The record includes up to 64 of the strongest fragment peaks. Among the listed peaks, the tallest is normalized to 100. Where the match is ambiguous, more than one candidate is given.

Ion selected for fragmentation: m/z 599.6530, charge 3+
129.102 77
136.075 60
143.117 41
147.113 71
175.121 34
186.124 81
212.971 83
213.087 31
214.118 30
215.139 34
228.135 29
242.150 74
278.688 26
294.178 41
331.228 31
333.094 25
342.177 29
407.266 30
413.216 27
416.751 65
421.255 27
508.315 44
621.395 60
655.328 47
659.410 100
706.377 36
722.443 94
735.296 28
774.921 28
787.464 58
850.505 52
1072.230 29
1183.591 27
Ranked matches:
1. ETAC(pam)TTGVLQTITLFK - 99%
Modified residues: propionamide on C4
Elemental formula: C79H133N19O26S
Theoretical neutral mass: 1795.9390 Da
Intensity explained: 40%
Bonds covered: 8 of 15
Species: Bos taurus
Peak annotations:
129.102 77 y1-H2O
136.075 60 none
143.117 41 none
147.113 71 y1
175.121 34 none
186.124 81 none
212.971 83 none
213.087 31 b2-H2O
214.118 30 none
215.139 34 none
228.135 29 none
242.150 74 none
278.688 26 none
294.178 41 y2
331.228 31 none
333.094 25 none
342.177 29 none
407.266 30 y3
413.216 27 none
416.751 65 y7-H2O^2
421.255 27 none
508.315 44 y4
621.395 60 y5
655.328 47 none
659.410 100 none
706.377 36 none
722.443 94 y6
735.296 28 b7
774.921 28 y14-H2O^2
787.464 58 none
850.505 52 y7
1072.230 29 none
1183.591 27 none
Probably co-isolated: NVQALEIELQSQLALK/3 at m/z 599.68, with 214.118 is b2 | 342.177 is b3 | 413.216 is b4 | 659.410 is y6 | 787.464 is y7

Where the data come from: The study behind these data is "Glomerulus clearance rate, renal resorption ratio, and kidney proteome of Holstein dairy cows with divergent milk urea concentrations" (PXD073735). Organism of origin: Bos taurus. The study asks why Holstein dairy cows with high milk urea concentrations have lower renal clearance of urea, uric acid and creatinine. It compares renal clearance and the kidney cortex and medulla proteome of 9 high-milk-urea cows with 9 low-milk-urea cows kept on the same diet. The protein sample was treated with trypsin for digestion. The mass spectrometer was Q Exactive HF.